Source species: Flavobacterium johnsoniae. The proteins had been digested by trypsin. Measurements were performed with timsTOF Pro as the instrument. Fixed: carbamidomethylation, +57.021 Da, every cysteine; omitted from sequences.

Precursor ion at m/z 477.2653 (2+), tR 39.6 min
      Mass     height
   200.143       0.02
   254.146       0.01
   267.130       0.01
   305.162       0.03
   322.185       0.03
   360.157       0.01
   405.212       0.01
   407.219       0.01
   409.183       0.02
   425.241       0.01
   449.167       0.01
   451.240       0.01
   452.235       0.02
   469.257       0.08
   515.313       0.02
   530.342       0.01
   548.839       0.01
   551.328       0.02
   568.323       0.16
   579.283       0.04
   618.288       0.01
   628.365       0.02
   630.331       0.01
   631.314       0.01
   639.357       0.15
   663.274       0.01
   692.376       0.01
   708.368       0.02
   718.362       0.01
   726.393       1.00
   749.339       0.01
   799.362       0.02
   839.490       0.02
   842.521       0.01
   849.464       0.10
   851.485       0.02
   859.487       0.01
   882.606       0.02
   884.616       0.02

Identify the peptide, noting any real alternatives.
NISAVFFR
Posterior probability: 99%

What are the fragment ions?
y6 = 726.393, y4 = 568.323, y5 = 639.357, y3 = 469.257, y2 = 322.185, y2-NH3 = 305.162, y3-NH3 = 452.235, y7 = 839.490, a2 = 200.143, SAVF internal = 405.212